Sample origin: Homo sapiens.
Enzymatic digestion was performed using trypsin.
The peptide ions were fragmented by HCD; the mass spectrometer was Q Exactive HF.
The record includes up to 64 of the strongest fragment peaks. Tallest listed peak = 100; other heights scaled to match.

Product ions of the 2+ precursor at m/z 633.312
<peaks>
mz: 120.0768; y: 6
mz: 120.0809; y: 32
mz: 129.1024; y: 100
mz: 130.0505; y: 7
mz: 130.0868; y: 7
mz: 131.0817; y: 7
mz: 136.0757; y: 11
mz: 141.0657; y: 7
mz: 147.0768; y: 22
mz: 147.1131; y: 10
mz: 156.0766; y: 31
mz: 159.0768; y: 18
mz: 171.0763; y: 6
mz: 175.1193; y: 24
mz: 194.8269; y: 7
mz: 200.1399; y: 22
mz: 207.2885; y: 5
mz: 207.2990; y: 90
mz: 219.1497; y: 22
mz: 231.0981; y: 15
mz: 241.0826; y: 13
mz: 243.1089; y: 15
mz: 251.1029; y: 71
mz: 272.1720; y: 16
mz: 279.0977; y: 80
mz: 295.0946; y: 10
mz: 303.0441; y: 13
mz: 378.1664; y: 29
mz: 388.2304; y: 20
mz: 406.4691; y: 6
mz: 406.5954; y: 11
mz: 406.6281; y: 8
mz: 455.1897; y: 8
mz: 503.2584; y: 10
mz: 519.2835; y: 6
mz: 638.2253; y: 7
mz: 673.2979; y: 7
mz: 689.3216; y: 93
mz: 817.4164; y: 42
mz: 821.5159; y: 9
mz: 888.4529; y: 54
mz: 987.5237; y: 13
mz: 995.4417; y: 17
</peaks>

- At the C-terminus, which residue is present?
  Arginine, R.

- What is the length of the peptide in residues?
  It has 11 residues.

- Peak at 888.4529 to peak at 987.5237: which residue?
  Taking the difference yields 99.0708, in agreement with valine (V), residue mass 99.0684.

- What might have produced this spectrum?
  DYVAKGEDVNR
Estimated confidence: near certain

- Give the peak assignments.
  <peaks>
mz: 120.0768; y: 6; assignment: ?
mz: 120.0809; y: 32; assignment: ?
mz: 129.1024; y: 100; assignment: ?
mz: 130.0505; y: 7; assignment: ?
mz: 130.0868; y: 7; assignment: ?
mz: 131.0817; y: 7; assignment: ?
mz: 136.0757; y: 11; assignment: imm. Y
mz: 141.0657; y: 7; assignment: ?
mz: 147.0768; y: 22; assignment: ?
mz: 147.1131; y: 10; assignment: ?
mz: 156.0766; y: 31; assignment: ?
mz: 159.0768; y: 18; assignment: ?
mz: 171.0763; y: 6; assignment: ?
mz: 175.1193; y: 24; assignment: y1
mz: 194.8269; y: 7; assignment: ?
mz: 200.1399; y: 22; assignment: AK internal
mz: 207.2885; y: 5; assignment: ?
mz: 207.2990; y: 90; assignment: ?
mz: 219.1497; y: 22; assignment: ?
mz: 231.0981; y: 15; assignment: ?
mz: 241.0826; y: 13; assignment: ?
mz: 243.1089; y: 15; assignment: ?
mz: 251.1029; y: 71; assignment: a2
mz: 272.1720; y: 16; assignment: ?
mz: 279.0977; y: 80; assignment: b2
mz: 295.0946; y: 10; assignment: ?
mz: 303.0441; y: 13; assignment: ?
mz: 378.1664; y: 29; assignment: b3
mz: 388.2304; y: 20; assignment: y3
mz: 406.4691; y: 6; assignment: ?
mz: 406.5954; y: 11; assignment: ?
mz: 406.6281; y: 8; assignment: ?
mz: 455.1897; y: 8; assignment: ?
mz: 503.2584; y: 10; assignment: y4
mz: 519.2835; y: 6; assignment: ?
mz: 638.2253; y: 7; assignment: ?
mz: 673.2979; y: 7; assignment: ?
mz: 689.3216; y: 93; assignment: y6
mz: 817.4164; y: 42; assignment: y7
mz: 821.5159; y: 9; assignment: ?
mz: 888.4529; y: 54; assignment: y8
mz: 987.5237; y: 13; assignment: y9
mz: 995.4417; y: 17; assignment: ?
</peaks>

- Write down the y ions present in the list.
  y1, y3, y4, y6, y7, y8 and y9.